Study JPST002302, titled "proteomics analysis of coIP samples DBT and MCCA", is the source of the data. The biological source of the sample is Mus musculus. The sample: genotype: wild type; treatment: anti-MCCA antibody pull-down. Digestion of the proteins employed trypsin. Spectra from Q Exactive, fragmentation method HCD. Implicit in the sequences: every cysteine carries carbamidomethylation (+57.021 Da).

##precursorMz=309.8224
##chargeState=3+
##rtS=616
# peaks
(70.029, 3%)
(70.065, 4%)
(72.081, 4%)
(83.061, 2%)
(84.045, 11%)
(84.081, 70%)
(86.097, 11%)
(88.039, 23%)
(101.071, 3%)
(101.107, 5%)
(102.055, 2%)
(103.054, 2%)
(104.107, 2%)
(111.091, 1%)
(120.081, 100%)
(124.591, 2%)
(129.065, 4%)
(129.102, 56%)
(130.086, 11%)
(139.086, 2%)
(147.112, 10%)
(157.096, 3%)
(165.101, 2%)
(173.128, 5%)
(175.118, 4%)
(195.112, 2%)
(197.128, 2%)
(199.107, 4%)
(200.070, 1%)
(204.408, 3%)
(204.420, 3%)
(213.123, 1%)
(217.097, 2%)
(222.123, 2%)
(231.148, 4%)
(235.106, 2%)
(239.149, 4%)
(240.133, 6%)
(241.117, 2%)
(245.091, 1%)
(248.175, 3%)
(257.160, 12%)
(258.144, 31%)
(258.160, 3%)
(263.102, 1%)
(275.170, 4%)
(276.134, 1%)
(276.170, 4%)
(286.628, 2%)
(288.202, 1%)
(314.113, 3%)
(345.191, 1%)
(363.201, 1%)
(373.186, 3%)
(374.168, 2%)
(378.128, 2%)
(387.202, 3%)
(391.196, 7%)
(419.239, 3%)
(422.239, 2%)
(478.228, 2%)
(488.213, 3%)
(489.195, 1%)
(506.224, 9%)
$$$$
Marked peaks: 147.11 -> y(1) +K | 275.17 -> y(2) +Q | 422.24 -> y(3) +F | 276.17 -> b(2) +KF | 391.20 -> b(3) +D | 506.22 -> b(4) +D | 129.10 -> y(1)-H2O | 130.09 -> y(1)-NH3 | 257.16 -> y(2)-H2O | 258.14 -> y(2)-NH3 | 258.16 -> b(2)-H2O | 373.19 -> b(3)-H2O | 374.17 -> b(3)-NH3 | 488.21 -> b(4)-H2O | 489.20 -> b(4)-NH3 | 101.11 -> a(1) | 248.18 -> a(2) | 363.20 -> a(3) | 478.23 -> a(4) | 235.11 -> internal FD-CO | 263.10 -> internal FD | 276.13 -> internal FQ | 378.13 -> internal FDD | 84.05 -> immonium Q-NH3 | 84.08 -> immonium K-NH3 | 88.04 -> immonium D | 101.07 -> immonium Q | 120.08 -> immonium F
Match: KFDDFQK (prob. 0.99)
PTMs: none | Calculated mass: 926.4498 Da | Precursor mass error: -4.7 ppm | Backbone bonds with an ion: 5 of 6 | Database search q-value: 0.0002 | Protein match: Spectrin alpha chain, non-erythrocytic 1 (Sptan1, P16546) | Residues: 1132-1138 | Order taken from the database: K1-F2